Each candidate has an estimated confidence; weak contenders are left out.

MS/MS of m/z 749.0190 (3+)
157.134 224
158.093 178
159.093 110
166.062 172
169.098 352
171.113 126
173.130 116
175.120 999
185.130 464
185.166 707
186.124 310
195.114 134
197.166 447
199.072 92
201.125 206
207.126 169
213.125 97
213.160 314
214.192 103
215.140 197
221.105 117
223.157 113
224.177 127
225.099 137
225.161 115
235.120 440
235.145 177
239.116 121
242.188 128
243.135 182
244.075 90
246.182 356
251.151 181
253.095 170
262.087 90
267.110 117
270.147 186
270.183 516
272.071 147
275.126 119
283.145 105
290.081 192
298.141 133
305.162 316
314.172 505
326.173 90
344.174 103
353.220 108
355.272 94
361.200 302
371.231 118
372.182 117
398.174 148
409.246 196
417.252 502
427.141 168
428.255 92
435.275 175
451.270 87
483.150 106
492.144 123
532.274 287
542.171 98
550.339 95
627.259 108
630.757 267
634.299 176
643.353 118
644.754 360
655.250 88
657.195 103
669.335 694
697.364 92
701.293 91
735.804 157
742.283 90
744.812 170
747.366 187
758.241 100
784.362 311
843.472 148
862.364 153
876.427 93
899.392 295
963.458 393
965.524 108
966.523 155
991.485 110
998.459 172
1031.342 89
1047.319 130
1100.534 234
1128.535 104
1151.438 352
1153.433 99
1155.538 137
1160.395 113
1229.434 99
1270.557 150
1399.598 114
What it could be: {"KIEC(+57.02)TDDC(+57.02)EHLSISFYVK at M+1": "99%"}
Modifications: carbamidomethylation on C4 and carbamidomethylation on C8
Calculated mass: 2243.0239 Da
Cleavages seen: 10 of 17
Order taken from the database: K1-I2, C4-D7, C8-E9, S14-F15, V17-K18
Ions assigned:
- 214.192: a2
- 224.177: b2-H2O
- 225.161: b2-NH3
- 242.188: b2
- 246.182: y2
- 270.147: y4-NH3²⁺
- 353.220: b3-H2O
- 371.231: b3
- 409.246: y3
- 643.353: y5
- 644.754: b10²⁺
- 701.293: b11²⁺
- 735.804: b12-H2O²⁺
- 744.812: b12²⁺
- 843.472: y7
- 862.364: b7
- 1151.438: b9

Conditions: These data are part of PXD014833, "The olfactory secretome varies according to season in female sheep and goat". Species in the dataset: Capra hircus and Ovis aries. Nasal mucus of female sheep and goats was sampled in the sexual activity and sexual rest seasons to test whether the olfactory secretome changes with season. Proteins were separated by 2D gel electrophoresis and the excised spots were identified by nano-LC-MS/MS. Cleavage enzyme: trypsin. Run on Q Exactive.